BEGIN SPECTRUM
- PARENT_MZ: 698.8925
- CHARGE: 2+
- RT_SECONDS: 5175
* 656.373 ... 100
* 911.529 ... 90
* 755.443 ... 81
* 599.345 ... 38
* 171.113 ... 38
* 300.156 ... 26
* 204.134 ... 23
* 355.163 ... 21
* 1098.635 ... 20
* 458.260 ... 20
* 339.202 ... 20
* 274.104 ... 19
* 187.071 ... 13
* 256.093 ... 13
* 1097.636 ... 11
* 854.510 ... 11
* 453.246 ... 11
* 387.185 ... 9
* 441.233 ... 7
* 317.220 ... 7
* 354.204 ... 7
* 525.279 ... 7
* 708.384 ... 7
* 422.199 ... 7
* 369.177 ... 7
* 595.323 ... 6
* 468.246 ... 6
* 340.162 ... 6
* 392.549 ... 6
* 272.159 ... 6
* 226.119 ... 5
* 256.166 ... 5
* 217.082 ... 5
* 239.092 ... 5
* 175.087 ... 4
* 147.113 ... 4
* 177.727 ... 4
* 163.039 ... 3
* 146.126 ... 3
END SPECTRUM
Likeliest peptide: IGESVGVVGPNAIGK, 99%
Modifications: none
Intensity explained: 78%
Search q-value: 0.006
Measured neutral mass: 1395.770 Da
Order not shown by the fragments: I1-G2, P10-A12
Ions assigned:
656.37,y7
911.53,y10
755.44,y8
599.35,y6
171.11,b2
300.16,b3
204.13,y2
274.10,int. GES
187.07,int. GE
256.09,int. GES-H2O
1097.64,y12
854.51,y9
453.25,int. PNAIG
387.19,b4
317.22,y3
369.18,b4-H2O
468.25,b5-H2O
340.16,int. GPNA
272.16,a3
256.17,int. VGV
217.08,int. ES
147.11,y1

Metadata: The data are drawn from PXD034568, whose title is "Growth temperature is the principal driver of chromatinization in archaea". Sample conditions: organism: Methanomassiliicoccus luminyensis; strain: DSM 25720; material: cells; extract: whole cell extract; time: 10 days growth. The protease here was trypsin. Data were collected with HCD fragmentation on Q Exactive.